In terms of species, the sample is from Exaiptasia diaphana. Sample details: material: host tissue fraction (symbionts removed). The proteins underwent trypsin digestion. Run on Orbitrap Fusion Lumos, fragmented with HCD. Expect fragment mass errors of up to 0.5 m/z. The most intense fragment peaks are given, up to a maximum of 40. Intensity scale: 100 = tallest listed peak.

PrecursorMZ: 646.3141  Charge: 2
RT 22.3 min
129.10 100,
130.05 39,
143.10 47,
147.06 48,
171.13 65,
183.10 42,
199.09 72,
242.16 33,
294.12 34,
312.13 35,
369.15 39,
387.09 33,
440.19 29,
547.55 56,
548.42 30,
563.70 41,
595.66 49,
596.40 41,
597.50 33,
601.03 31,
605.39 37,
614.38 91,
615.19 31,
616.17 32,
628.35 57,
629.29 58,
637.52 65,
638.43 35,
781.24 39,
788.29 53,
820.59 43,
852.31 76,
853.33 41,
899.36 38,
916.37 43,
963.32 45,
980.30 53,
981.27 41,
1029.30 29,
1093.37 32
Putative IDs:
1. TPIQATEEQM[+15.9949]K: confident
Elemental formula: C53H90N14O21S; Calculated monoisotopic mass: 1290.6126 Da; Mass error: +0.8 ppm; Backbone bonds with an ion: 7 of 10; Order not shown by the fragments: T6-Q9
Explained peaks: 147.06 is y1 | 294.12 is y2 | 781.24 is y6 | 852.31 is y7 | 980.30 is y8 | 1093.37 is y9 | 595.66 is y10++ | 199.09 is b2 | 312.13 is b3 | 440.19 is b4 | 171.13 is a2 | 637.52 is prec-H2O++ | 853.33 is y7 isotope | 981.27 is y8 isotope